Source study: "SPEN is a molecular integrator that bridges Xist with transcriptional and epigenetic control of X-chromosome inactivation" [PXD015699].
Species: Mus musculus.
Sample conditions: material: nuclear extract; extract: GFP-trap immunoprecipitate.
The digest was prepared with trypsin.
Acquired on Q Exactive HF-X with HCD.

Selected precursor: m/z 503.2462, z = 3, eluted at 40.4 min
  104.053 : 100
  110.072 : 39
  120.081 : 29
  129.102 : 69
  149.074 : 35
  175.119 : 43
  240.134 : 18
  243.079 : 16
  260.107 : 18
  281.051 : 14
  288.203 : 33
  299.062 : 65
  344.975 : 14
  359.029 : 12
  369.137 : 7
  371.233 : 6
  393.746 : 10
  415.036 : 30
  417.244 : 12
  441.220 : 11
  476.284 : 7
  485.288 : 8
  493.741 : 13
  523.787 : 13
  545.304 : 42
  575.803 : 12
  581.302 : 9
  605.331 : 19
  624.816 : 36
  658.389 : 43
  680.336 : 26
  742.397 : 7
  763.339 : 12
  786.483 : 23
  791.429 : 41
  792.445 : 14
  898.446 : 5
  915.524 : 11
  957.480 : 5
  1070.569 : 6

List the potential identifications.
1. MQSDMEKIQELR, firm

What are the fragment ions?
104.053 immonium M, 175.119 y1, 243.079 b2-NH3, 260.107 b2, 288.203 y2, 393.746 y6++, 417.244 y3, 523.787 y8++, 545.304 y4, 581.302 y9++, 624.816 y10++, 658.389 y5, 680.336 y11-NH3++, 786.483 y6, 915.524 y7

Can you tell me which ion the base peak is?
Peak m/z 104.053 -> immonium M: the immonium ion of methionine.

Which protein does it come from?
Zinc finger protein RFP (Trim27, Q62158), residues 298 to 309.

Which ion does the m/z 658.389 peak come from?
At m/z 658.389: y5, corresponding to the last 5 residues (IQELR), charge 1+.

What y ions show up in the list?
y1, y2, y3, y4, y5, y6, y7, y8, y9 and y10.